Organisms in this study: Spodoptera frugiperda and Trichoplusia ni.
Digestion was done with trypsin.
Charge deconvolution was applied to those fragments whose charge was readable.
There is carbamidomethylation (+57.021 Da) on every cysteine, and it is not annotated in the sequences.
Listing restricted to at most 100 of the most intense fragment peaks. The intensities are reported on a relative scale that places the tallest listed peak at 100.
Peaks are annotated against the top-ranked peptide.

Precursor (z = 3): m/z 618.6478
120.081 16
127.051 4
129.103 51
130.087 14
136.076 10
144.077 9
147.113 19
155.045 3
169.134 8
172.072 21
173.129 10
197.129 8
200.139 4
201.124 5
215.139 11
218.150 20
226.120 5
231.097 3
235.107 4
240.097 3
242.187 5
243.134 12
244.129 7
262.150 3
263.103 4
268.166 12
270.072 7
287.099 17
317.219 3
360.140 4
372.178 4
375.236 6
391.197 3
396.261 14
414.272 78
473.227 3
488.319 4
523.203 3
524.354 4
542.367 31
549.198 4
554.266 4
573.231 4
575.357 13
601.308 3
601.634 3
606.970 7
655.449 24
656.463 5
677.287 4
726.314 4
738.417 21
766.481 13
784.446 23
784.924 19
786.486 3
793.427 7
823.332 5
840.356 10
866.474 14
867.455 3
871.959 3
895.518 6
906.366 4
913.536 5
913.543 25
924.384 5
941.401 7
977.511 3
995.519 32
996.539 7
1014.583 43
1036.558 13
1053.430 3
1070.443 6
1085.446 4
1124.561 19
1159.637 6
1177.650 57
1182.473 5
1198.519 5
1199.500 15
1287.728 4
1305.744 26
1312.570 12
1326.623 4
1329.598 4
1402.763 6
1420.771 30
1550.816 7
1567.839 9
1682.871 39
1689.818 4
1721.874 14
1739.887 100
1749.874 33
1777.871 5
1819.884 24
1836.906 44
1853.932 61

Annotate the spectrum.
147.113 y(1) +K
218.150 y(2) +A
317.219 y(3) +V
414.272 y(4) +P
542.367 y(5) +K
655.449 y(6) +L
913.536 y(8) +EE
1014.583 y(9) +T
1177.650 y(10) +Y
1305.744 y(11) +K
1420.771 y(12) +D
1567.839 y(13) +F
1682.871 y(14) +D
1739.887 y(15) +G
172.072 b(2) +NG
287.099 b(3) +D
549.198 b(5) +FD
677.287 b(6) +K
840.356 b(7) +Y
941.401 b(8) +T
1070.443 b(9) +E
1312.570 b(11) +EL
129.103 y(1)-H2O
130.087 y(1)-NH3
200.139 y(2)-H2O
201.124 y(2)-NH3
396.261 y(4)-H2O
766.481 y(7)-H2O
895.518 y(8)-H2O
1159.637 y(10)-H2O
1287.728 y(11)-H2O
1402.763 y(12)-H2O
1550.816 y(13)-NH3
1721.874 y(15)-H2O
155.045 b(2)-NH3
270.072 b(3)-NH3
823.332 b(7)-NH3
1689.818 b(15)-H2O
144.077 a(2)
1853.932 parent
169.134 int(PV-CO)
197.129 int(PV)
215.139 int(EL-CO)
231.097 int(TE)
235.107 int(DF-CO)
242.187 int(LK)
243.134 int(EL)
244.129 int(DK)
263.103 int(DF)
268.166 int(PVA)
360.140 int(TEE)
372.178 int(EEL)
391.197 int(FDK)
473.227 int(TEEL)
523.203 int(YTEE)
120.081 Imm-F
136.076 Imm-Y

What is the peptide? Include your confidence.
NGDFDKYTEELKPVAK - almost certain

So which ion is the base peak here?
m/z 1739.887 is identified as y(15), representing the last 15 residues (GDFDKYTEELKPVAK), charge 1+.

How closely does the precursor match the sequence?
A theoretical m/z of 618.6475 puts the error at +0.5 ppm.

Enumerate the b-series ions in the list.
b2, b3, b5, b6, b7, b8, b9 and b11.